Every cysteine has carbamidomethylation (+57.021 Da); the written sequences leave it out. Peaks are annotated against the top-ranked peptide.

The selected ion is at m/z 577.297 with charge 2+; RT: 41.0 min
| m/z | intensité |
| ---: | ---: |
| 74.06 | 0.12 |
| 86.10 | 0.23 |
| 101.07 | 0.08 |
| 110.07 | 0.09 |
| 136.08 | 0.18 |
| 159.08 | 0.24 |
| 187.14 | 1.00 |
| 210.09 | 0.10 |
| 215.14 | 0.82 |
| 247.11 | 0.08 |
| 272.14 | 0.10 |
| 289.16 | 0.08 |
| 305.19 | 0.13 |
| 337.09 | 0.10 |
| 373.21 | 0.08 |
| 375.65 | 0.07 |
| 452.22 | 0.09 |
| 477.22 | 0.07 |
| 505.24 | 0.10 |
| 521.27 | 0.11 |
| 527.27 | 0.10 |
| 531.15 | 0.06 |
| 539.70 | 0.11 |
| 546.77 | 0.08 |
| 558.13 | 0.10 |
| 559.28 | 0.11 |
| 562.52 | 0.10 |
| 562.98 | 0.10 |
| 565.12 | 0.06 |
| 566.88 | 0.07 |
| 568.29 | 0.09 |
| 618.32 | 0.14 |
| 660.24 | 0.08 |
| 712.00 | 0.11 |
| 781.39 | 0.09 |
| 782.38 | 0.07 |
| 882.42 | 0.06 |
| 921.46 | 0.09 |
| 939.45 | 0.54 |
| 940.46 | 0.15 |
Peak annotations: 289.16: y2 | 505.24: y4 | 618.32: y5 | 781.39: y6 | 882.42: y7 | 939.45: y8 | 215.14: b2 | 373.21: b4 | 921.46: y8-18 | 74.06: a1 | 187.14: a2 | 568.29: precursor-18^2 | 159.08: internal GT | 86.10: imm L/I | 136.08: imm Y
Sequences that fit:
- TLGTYLSERN (very high, 99%)
Mods: none; Calculated mass: 1152.5775 Da; Bonds covered: 6 of 9; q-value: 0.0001; Protein: Complex I NDUFA9 subunit family protein (HFX_2262, I3R6U0); Organism: Haloferax mediterranei

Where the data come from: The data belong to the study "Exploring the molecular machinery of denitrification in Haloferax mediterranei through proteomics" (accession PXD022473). The analysed material came from Haloferax mediterranei ATCC 33500. The sample: strain: R-4 (ATCC 33500); material: membrane fraction (detergent micelles); genotype: wild type; treatment: anaerobic with 50 mM nitrate (denitrifying); time: 6 days anaerobic incubation; medium: 20% salt water with 0.5% yeast extract; extract: Triton X-100 solubilised membrane proteins; method: reversed-phase peptide LC, positive ESI QTOF, Auto MS/MS. The enzyme used for digestion was trypsin. Fragmentation used: CID.